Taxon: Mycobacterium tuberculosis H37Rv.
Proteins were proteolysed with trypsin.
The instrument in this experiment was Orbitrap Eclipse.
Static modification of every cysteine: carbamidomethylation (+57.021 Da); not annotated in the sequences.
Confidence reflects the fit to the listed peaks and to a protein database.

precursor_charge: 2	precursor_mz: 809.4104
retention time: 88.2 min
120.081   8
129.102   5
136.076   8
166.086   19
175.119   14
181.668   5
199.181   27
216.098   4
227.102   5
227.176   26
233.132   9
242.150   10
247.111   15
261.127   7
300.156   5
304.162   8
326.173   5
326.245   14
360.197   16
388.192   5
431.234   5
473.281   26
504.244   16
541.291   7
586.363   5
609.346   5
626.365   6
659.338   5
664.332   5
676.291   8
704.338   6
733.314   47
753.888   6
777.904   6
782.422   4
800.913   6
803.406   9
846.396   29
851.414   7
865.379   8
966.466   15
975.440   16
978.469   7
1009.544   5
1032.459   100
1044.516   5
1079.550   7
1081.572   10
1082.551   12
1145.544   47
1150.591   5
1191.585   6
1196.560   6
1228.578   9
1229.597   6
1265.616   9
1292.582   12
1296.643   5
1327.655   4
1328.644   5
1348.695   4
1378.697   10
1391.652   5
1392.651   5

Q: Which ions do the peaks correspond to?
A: y10 1032.459, y7 733.314, y11 1145.544, y8 846.396, a2 199.181, b2 227.176, b4 473.281, IVM[+15.9949] internal 360.197, y9 975.440, y4 504.244, VM[+15.9949] internal 247.111, y1 175.119, b3 326.245, y12 1292.582, M[+15.9949]I-CO internal 233.132, y12-CH4SO 1228.578, y6 676.291, y2 304.162, M[+15.9949]I internal 261.127, b5 586.363, b13-H2O 1296.643, y13 isotope 1392.651, IGE internal 300.156, y13 1391.652, y13-CH4SO 1327.655

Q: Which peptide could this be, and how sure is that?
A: LIVM[+15.9949]IGEIGGDAEER, probability 0.99